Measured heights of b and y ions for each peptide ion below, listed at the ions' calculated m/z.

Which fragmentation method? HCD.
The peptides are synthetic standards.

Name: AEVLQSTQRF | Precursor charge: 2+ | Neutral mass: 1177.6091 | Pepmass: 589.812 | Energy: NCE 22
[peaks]
166.0863(200) y_1
201.0870(7499) b_2
300.1554(9999) b_3
322.1874(1300) y_2
383.6957(700) y_6^2+
413.2395(3200) b_4
440.2378(1500) y_7^2+
450.2459(1000) y_3
489.7720(3100) y_8^2+
507.2724(2500) b_9^2+
541.2980(1400) b_5
551.2936(1500) y_4
554.2933(300) y_9^2+
628.3301(400) b_6
638.3256(4799) y_5
766.3842(4699) y_6
857.4363(100) b_8
879.4683(3200) y_7
978.5367(1400) y_8

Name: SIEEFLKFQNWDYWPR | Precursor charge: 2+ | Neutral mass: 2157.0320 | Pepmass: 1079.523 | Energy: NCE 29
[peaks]
175.1190(400) y_1
201.1234(1200) b_2
272.1717(3601) y_2
330.1660(1200) b_3
458.2510(1600) y_3
459.2086(3601) b_4
606.2770(2800) b_5
621.3143(4799) y_4
719.3610(1200) b_6
720.3464(1999) y_10^2+
736.3413(1200) y_5
776.8884(800) y_11^2+
850.4226(1600) y_12^2+
914.9439(1200) y_13^2+
922.4206(1200) y_6
979.4652(2400) y_14^2+
994.5244(1600) b_8
1036.4635(3200) y_7
1122.5830(800) b_9
1164.5221(3999) y_8
1311.5906(9999) y_9
1439.6855(5600) y_10
1537.7322(1600) b_12
1552.7695(2400) y_11
1699.8380(400) y_12
1700.7955(800) b_13

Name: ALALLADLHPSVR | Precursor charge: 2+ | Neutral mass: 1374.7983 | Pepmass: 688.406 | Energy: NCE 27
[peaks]
175.1190(700) y_1
185.1284(2199) b_2
256.1656(5800) b_3
274.1874(200) y_2
369.2496(5497) b_4
412.2247(200) y_7^2+
447.7432(1000) y_8^2+
458.2722(7299) y_4
482.3337(1999) b_5
504.2853(2400) y_9^2+
553.3708(800) b_6
560.8273(2700) y_10^2+
595.3311(4399) y_5
596.3458(5297) y_11^2+
652.8879(1000) y_12^2+
668.3978(1899) b_7
708.4152(3401) y_6
781.4818(1100) b_8
823.4421(5097) y_7
894.4792(9999) y_8
918.5407(3501) b_9
1007.5632(6601) y_9
1120.6473(1600) y_10
1191.6844(1500) y_11

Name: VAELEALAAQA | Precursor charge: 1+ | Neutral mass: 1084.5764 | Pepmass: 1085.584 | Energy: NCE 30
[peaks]
171.1128(1500) b_2
218.1135(1100) y_2
289.1506(800) y_3
300.1554(3899) b_3
413.2395(3300) b_4
473.2718(700) y_5
542.2820(3100) b_5
613.3192(9999) b_6
726.4033(4299) b_7
797.4404(4499) b_8
868.4775(1300) b_9

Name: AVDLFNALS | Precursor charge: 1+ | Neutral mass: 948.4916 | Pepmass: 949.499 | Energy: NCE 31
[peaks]
171.1128(1200) b_2
219.1339(800) y_2
286.1397(9999) b_3
399.2238(3798) b_4
546.2922(1400) b_5
660.3351(1600) b_6
731.3723(5200) b_7

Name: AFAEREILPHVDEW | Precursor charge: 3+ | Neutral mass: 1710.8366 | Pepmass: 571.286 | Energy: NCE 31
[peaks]
205.0972(3501) y_1
219.1128(2700) b_2
334.1397(400) y_2
465.7558(400) b_8^2+
514.2822(400) b_9^2+
582.8116(3000) b_10^2+
632.3458(1700) b_11^2+
647.3329(500) y_10^2+
685.2940(500) y_5
689.8593(4899) b_12^2+
704.3362(1700) b_6
711.8542(800) y_11^2+
747.3728(9999) y_12^2+
754.3806(5800) b_13^2+
782.3468(5000) y_6
817.4203(3100) b_7
820.9070(1800) y_13^2+
895.4308(800) y_7
930.5043(4199) b_8

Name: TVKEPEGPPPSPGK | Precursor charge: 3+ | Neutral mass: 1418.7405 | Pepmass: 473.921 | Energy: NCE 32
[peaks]
147.1128(400) y_1
201.1234(1100) b_2
204.1343(400) y_2
278.1605(100) b_5^2+
291.6659(1200) y_6^2+
301.1870(3200) y_3
329.2183(300) b_3
340.1923(1899) y_7^2+
371.1925(300) b_7^2+
388.2191(800) y_4
419.7189(300) b_8^2+
458.2609(1300) b_4
481.7507(700) y_10^2+
485.2718(3100) y_5
555.3137(200) b_5
582.3246(9999) y_6
610.3195(1000) y_12^2+
679.3774(1100) y_7
684.3563(200) b_6
736.3988(1400) y_8
741.3777(2400) b_7
865.4414(200) y_9
962.4942(900) y_10
1091.5367(200) y_11